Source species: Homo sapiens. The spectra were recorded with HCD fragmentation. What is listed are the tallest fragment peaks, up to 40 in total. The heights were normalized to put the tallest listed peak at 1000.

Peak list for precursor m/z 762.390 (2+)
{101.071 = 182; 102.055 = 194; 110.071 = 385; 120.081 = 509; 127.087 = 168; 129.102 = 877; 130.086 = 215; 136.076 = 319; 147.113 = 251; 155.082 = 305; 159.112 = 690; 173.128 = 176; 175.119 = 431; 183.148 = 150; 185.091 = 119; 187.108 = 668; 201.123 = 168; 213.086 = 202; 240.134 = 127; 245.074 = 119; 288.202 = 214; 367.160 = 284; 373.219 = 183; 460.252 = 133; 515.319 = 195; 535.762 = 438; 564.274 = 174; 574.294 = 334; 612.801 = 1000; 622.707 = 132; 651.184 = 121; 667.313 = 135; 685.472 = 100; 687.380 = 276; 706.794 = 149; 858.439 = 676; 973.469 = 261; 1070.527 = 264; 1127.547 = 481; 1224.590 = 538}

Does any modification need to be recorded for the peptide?
None to report.

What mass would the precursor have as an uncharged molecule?
1522.765 Da, obtained as 2 × (m/z − 1.00728).

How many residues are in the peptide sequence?
Peptide length = 15 residues.

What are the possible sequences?
SVLPGPDGNINSPTR
ID confidence: 90%

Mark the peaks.
127.087 is internal-PG-28 | 155.082 is internal-PG | 159.112 is a2 | 175.119 is y1 | 185.091 is internal-SP | 187.108 is b2 | 213.086 is internal-PD | 367.160 is internal-PGPD | 373.219 is y3 | 460.252 is y4 | 535.762 is y10^2 | 564.274 is y11^2 | 574.294 is y5 | 612.801 is y12^2 | 687.380 is y6 | 858.439 is y8 | 973.469 is y9 | 1070.527 is y10 | 1127.547 is y11 | 1224.590 is y12